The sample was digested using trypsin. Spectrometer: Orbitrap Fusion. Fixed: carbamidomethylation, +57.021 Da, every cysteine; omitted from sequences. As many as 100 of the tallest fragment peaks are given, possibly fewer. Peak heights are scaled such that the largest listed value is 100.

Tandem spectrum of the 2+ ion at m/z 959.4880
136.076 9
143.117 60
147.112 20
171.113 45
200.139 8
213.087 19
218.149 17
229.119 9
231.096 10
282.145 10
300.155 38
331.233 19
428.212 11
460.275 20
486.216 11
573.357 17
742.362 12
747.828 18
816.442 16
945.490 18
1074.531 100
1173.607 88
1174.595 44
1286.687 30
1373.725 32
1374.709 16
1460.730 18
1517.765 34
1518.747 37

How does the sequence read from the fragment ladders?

Precursor: m/z 959.4880; charge: 2+; neutral mass: 1916.961 Da.

y series, read from the C-terminus, starting from water plus a proton (19.018):
y1 147.112: +128.094 = K
y2 218.149: +71.037 = A
y3 331.233: +113.084 = L/I
y4 460.275: +129.042 = E
y5 573.357: +113.082 = L/I
y7 816.442: +243.085 = tentatively D + Q, or E + N, or G + W, order unknown
y8 945.490: +129.048 = E
y9 1074.531: +129.041 = E
y10 1173.607: +99.076 = V
y11 1286.687: +113.080 = L/I
y12 1373.725: +87.038 = S
y14 1517.765: +144.040 = tentatively G + S, order unknown
MH+ exceeds the last y ion by 400.20, corresponding to unidentified residues

b-ion ladder, read starting at the N-terminus, from a single proton (1.007):
b2 171.113: +170.106 = tentatively A + V, or G + L/I, order unknown
b3 300.155: +129.042 = E

Across the two ladders, b 300.155 to the complement of y 1517.765: 101.06 = T

Together the steps give <gap 170.106>ET<gap 144.040>SLVEE<gap 243.085>LELAK, with each open stretch written as its mass. Read L as L or I.

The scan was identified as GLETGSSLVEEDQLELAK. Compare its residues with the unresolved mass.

The gap of 170.106 is GL, calculated 170.106.
The gap of 144.040 is GS, calculated 144.053.
The gap of 243.085 is DQ, calculated 243.086.
Total: 1916.958 Da calculated, 1916.961 Da from the precursor.

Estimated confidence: almost certain
Assigned peaks: {"y1": 147.112, "y2": 218.149, "y3": 331.233, "y4": 460.275, "y5": 573.357, "y7": 816.442, "y8": 945.490, "y9": 1074.531, "y10": 1173.607, "y11": 1286.687, "y12": 1373.725, "y13": 1460.730, "y14": 1517.765, "b2": 171.113, "b3": 300.155, "y2-H2O": 200.139, "b3-H2O": 282.145, "a2": 143.117, "int(ET-H2O)": 213.087, "int(VE)": 229.119, "int(ET)": 231.096, "int(EDQL)": 486.216}